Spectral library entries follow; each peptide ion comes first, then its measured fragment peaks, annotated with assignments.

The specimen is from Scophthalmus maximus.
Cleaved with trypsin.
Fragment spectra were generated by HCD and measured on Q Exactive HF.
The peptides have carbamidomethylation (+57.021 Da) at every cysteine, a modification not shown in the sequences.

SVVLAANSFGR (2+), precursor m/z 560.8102
[120.048,52]  [120.081,39] [Imm-F]
[129.102,107]  [130.086,37]
[136.039,39]  [136.076,41]
[141.103,54]  [143.082,31] [int AA]
[147.113,116]  [154.050,85]
[157.134,26]  [159.094,40]
[159.113,475] [a2]  [175.072,78]
[175.119,53] [y1]  [181.062,23]
[185.056,48]  [185.165,129] [int VL-CO]
[187.108,653] [b2]  [200.037,25]
[201.123,85]  [203.067,54]
[213.160,138] [int VL]  [215.139,27]
[216.098,71]  [227.103,36]
[229.118,47]  [230.078,44]
[230.114,49]  [232.141,51] [y2]
[235.074,93]  [241.155,53]
[242.077,126]  [252.134,58]
[258.109,24]  [260.087,84]
[260.197,24]  [273.119,25] [int ANS]
[284.197,41] [int VLA]  [286.176,405] [b3]
[288.134,26]  [312.191,23]
[316.131,86]  [329.144,24]
[331.161,38]  [333.192,280]
[334.145,31]  [340.188,36]
[341.183,25]  [353.216,28]
[379.209,37] [y3]  [388.220,57]
[394.202,51]  [399.261,52] [b4]
[435.721,55]  [448.218,41]
[455.213,187]  [466.243,70] [y4]
[467.722,62]  [468.215,28]
[475.286,40]  [528.777,35]
[529.278,39]  [580.284,154] [y5]
[602.256,50]  [607.356,55]
[613.300,39]  [641.294,62]
[651.320,431] [y6]  [661.368,77]
[675.354,33]  [690.352,31]
[705.336,33] [y7-NH3]  [722.196,33]
[722.359,906] [y7]  [724.352,87]
[736.399,80]  [745.414,26]
[750.371,46]  [762.415,298]
[769.393,26]  [787.398,1000]
[787.586,31]  [794.381,79]
[818.419,25] [y8-NH3]  [821.370,30]
[835.442,601] [y8]  [838.428,23]
[861.471,40]  [863.463,52]
[870.429,54]  [878.445,40]
[893.453,45]  [906.506,194]
[918.506,86]  [934.512,308] [y9]
[935.501,106]  [957.471,37]
[1004.458,27]  [1021.478,226]
Match confidence: very high, 99%

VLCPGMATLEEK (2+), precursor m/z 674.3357
[110.072,147]  [120.081,359]
[129.102,255] [y1-H2O]  [130.087,184] [y1-NH3]
[131.119,63]  [133.043,741] [Imm-C(cam)]
[136.075,142]  [147.113,237] [y1]
[155.081,49]  [157.097,54]
[171.077,58]  [173.092,58]
[173.129,62]  [175.073,51]
[175.105,58]  [175.119,157]
[183.113,87]  [185.093,113]
[185.165,350] [a2]  [187.145,120]
[200.139,268]  [201.088,48]
[201.124,106]  [203.102,136]
[210.124,54]  [213.160,258] [b2]
[215.140,109]  [216.097,65]
[221.128,266]  [228.135,166]
[229.119,52]  [242.151,64]
[243.134,51]  [258.146,74] [y2-H2O]
[260.198,57]  [263.104,58]
[268.128,57]  [274.121,51]
[276.157,71] [y2]  [286.142,175]
[373.192,209] [b3]  [392.172,55]
[399.224,52]  [445.279,120]
[456.747,127]  [488.244,154] [y9^2]
[488.753,66]  [521.215,97]
[558.356,92]  [559.807,77]
[568.260,249] [y10^2]  [619.332,56] [y5]
[620.328,52]  [634.298,177]
[643.328,48]  [656.323,61]
[657.317,85]  [664.826,85]
[665.340,114]  [665.817,387] [parent-NH3^2]
[670.317,56]  [687.412,129]
[690.367,108] [y6]  [700.329,66]
[702.354,70]  [703.354,96]
[733.369,158]  [737.389,76]
[744.399,54]  [806.413,58]
[815.430,81]  [816.441,114]
[820.423,51]  [821.408,80] [y7]
[829.369,49]  [838.440,117]
[862.408,194]  [877.467,76]
[878.433,182] [y8]  [912.489,308]
[930.493,331]  [946.430,53]
[957.476,60] [y9-H2O]  [968.464,58]
[975.483,1000] [y9]  [985.466,59]
[992.456,49]  [1022.438,293]
[1023.457,69]  [1027.507,85]
[1036.505,126]  [1037.490,49]
[1043.573,129]  [1100.507,178]
[1106.538,71]  [1121.504,411]
[1131.540,93]  [1135.514,205] [y10]
[1144.633,186]  [1145.616,120]
Match confidence: very high, 99%

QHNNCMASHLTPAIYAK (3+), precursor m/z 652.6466
[110.071,405] [Imm-H]  [110.079,41]
[111.671,25]  [113.385,27]
[120.080,31]  [125.331,26]
[129.102,183] [y1-H2O]  [130.086,112] [y1-NH3]
[135.316,30]  [136.076,311] [Imm-Y]
[141.101,28] [int PA-CO]  [147.113,315] [y1]
[169.097,64] [int PA]  [175.119,109]
[200.139,36] [y2-H2O]  [201.124,31] [y2-NH3]
[218.150,203] [y2]  [220.119,41]
[221.103,155]  [221.931,27]
[225.956,31]  [225.981,42]
[248.114,77] [b2-H2O]  [249.097,272] [b2-NH3]
[266.126,53] [b2]  [282.181,65] [int PAI]
[310.116,99]  [363.141,56] [b3-NH3]
[381.157,30]  [381.214,155] [y3]
[383.230,41] [int LTPA]  [445.235,30]
[494.301,41] [y4]  [507.294,76] [y9^2]
[517.707,83]  [518.200,73]
[522.696,41]  [523.194,79]
[531.705,144] [b9-H2O^2]  [532.200,201] [b9-NH3^2]
[574.741,35]  [588.246,92] [b10-H2O^2]
[588.739,84] [b10-NH3^2]  [601.282,35]
[605.340,47]  [609.959,69] [y16^3]
[613.950,61]  [616.772,41]
[617.245,44]  [629.761,31]
[630.266,89]  [630.750,38]
[631.294,62]  [635.305,91]
[636.286,41]  [637.215,67] [b5-NH3]
[638.766,84] [b11-H2O^2]  [639.269,115] [b11-NH3^2]
[640.262,37]  [640.642,43]
[640.964,167]  [641.299,280]
[643.328,51] [y12-NH3^2]  [644.306,112]
[646.642,502] [parent-H2O^3]  [646.973,1000] [parent-NH3^3]
[662.389,275] [y6]  [714.796,51]
[722.815,158] [b13-H2O^2]  [723.314,242] [b13-NH3^2]
[723.807,105]  [730.418,47]
[731.425,83]  [731.827,57] [b13^2]
[763.435,262] [y7]  [765.369,37]
[766.354,74]  [779.357,83] [b14-H2O^2]
[779.868,145] [y14-H2O^2]  [780.358,109]
[788.876,92] [y14^2]  [789.898,80]
[806.799,39]  [807.305,98]
[837.403,52] [y15-NH3^2]  [840.300,32]
[845.896,216] [y15^2]  [876.521,211] [y8]
[896.905,39] [b16-NH3^2]  [908.323,47]
[925.313,42]  [926.344,48]
[927.326,38]  [996.497,91]
[1013.589,59] [y9]  [1100.612,48] [y10]
[1171.655,33] [y11]  [1260.522,32]
[1277.528,64] [b11-NH3]  [1637.057,36]
Match confidence: very high, 99%

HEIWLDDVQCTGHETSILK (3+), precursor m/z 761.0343
[110.071,392] [Imm-H]  [117.066,83]
[120.081,304]  [129.102,708] [y1-H2O]
[130.086,161] [y1-NH3]  [136.076,213]
[147.113,352] [y1]  [159.091,202] [Imm-W]
[169.134,71]  [171.113,77]
[175.119,174]  [181.097,200]
[201.123,87]  [229.118,137]
[239.114,78] [a2]  [260.197,97] [y2]
[267.109,372] [b2]  [272.173,85]
[274.104,133]  [274.188,145]
[276.170,264]  [294.182,68]
[333.192,132]  [355.198,88]
[362.182,108] [b3-H2O]  [376.186,68]
[380.193,138] [b3]  [408.714,127]
[432.219,82]  [468.279,68]
[498.761,215]  [507.764,96]
[509.745,77]  [519.257,108]
[555.300,121]  [555.804,138]
[566.273,77] [b4]  [573.787,124]
[574.296,68]  [599.827,85]
[673.328,129]  [680.311,75]
[683.353,81]  [688.363,109]
[703.338,120]  [704.360,113]
[724.834,91]  [728.416,84]
[729.405,147]  [734.348,81]
[737.323,416]  [743.407,87]
[744.352,120]  [751.854,113]
[752.383,204]  [752.880,281]
[755.031,70] [parent-H2O^3]  [755.367,143] [parent-NH3^3]
[804.359,70]  [816.420,514]
[822.375,96]  [836.360,84]
[858.415,115] [y15^2]  [868.375,212]
[884.484,104] [y8]  [909.412,168] [b7]
[911.420,81]  [919.405,131]
[944.453,68]  [946.907,82]
[951.956,113]  [983.388,252]
[984.415,106]  [985.508,75]
[986.493,82]  [996.510,228]
[1000.451,72]  [1002.951,73] [b17-NH3^2]
[1003.499,79]  [1008.497,127]
[1009.478,72]  [1011.958,71]
[1014.519,190]  [1018.482,1000]
[1020.446,163]  [1072.557,86]
[1084.441,317]  [1091.473,117]
[1127.574,80]  [1129.547,102]
[1137.490,107]  [1138.467,74]
[1145.551,129] [y10]  [1146.558,135] [y10 13C]
[1155.470,194]  [1246.642,108]
[1247.668,225]  [1268.586,78]
[1274.602,89]  [1281.591,73]
Match confidence: very high, 99%